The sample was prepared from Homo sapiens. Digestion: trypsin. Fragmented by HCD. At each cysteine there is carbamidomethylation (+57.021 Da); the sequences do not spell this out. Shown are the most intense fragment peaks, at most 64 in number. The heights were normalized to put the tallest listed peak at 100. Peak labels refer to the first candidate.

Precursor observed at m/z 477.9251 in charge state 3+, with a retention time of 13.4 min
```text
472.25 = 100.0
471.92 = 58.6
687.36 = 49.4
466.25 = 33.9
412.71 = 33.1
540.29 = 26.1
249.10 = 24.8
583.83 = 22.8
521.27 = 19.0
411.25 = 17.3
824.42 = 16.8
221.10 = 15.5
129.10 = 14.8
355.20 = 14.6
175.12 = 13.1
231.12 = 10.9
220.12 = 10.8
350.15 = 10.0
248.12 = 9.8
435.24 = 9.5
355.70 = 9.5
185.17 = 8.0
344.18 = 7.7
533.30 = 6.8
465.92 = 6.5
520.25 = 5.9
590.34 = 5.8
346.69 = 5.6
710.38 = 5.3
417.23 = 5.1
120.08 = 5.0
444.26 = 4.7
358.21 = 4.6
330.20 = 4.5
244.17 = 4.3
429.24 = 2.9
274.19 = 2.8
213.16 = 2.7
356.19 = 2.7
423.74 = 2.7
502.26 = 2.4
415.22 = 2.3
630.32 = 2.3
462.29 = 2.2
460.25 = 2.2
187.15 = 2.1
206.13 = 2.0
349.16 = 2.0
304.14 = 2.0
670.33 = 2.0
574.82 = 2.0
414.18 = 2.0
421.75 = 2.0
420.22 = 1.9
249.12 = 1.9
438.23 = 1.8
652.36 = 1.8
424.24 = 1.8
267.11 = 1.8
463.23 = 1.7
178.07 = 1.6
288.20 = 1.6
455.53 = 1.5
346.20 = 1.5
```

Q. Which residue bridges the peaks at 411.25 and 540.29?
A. Difference 129.04, in line with glutamate (E) (residue mass 129.04).

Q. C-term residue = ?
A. Arginine, i.e. R.

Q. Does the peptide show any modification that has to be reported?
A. No, nothing to report.

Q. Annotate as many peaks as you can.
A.
175.12 → y1 +R
274.19 → y2 +V
411.25 → y3 +H
206.13 → y3++
540.29 → y4 +E
687.36 → y5 +F
344.18 → y5++
824.42 → y6 +H
412.71 → y6++
533.30 → y8++ +LK
583.83 → y9++ +T
652.36 → y10++ +H
435.24 → y10+++
670.33 → y5-NH3
574.82 → y9-H2O++
248.12 → b2-H2O
249.10 → b2-NH3
349.16 → b3-H2O
350.15 → b3-NH3
463.23 → b4-NH3
590.34 → b5-H2O
438.23 → b7-NH3++
502.26 → b8-H2O++
471.92 → precursor-H2O+++
472.25 → precursor-NH3+++
267.11 → int. EH
414.18 → int. HFE
120.08 → imm F

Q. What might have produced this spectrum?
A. QHTLKHFEHVR
Chance of being right: 99%